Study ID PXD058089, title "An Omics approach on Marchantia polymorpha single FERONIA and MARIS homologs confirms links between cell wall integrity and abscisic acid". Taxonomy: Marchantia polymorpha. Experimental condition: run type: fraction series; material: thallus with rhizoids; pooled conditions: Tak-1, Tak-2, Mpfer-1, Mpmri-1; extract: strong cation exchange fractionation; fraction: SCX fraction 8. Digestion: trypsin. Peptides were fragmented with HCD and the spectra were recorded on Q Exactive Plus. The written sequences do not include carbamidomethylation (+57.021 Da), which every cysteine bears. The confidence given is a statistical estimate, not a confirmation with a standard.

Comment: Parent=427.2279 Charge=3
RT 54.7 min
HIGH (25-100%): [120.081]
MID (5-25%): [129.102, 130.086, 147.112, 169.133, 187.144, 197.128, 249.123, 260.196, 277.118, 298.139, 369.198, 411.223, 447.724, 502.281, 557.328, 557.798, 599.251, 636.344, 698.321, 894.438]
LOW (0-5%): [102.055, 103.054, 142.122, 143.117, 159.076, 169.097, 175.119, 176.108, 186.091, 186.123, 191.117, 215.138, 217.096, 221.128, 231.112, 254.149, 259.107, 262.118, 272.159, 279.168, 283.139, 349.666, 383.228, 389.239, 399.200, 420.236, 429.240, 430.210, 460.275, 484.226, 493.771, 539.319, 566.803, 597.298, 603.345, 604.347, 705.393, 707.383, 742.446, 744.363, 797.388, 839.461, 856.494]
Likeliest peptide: FEFNGKPAELK [confident, 99%]
PTMs: none; Formula: C60H90N14O17; Monoisotopic mass: 1278.6608 Da; Mass error: +0.8 ppm; Share of listed intensity explained: 62%; Organism: Marchantia polymorpha; Residues the ladder does not order: G5-K6
Identified fragments:
* 147.112 = y1 +K
* 260.196 = y2 +L
* 389.239 = y3 +E
* 460.275 = y4 +A
* 557.328 = y5 +P
* 279.168 = y5++
* 742.446 = y7 +GK
* 856.494 = y8 +N
* 502.281 = y9++ +F
* 566.803 = y10++ +E
* 277.118 = b2 +FE
* 129.102 = y1-H2O
* 130.086 = y1-NH3
* 539.319 = y5-H2O
* 839.461 = y8-NH3
* 420.236 = y8-NH3++
* 493.771 = y9-NH3++
* 557.798 = y10-H2O++
* 259.107 = b2-H2O
* 249.123 = a2
* 169.097 = int PA
* 186.123 = int GK
* 262.118 = int FN
* 298.139 = int PAE
* 411.223 = int PAEL
* 102.055 = Imm-E
* 120.081 = Imm-F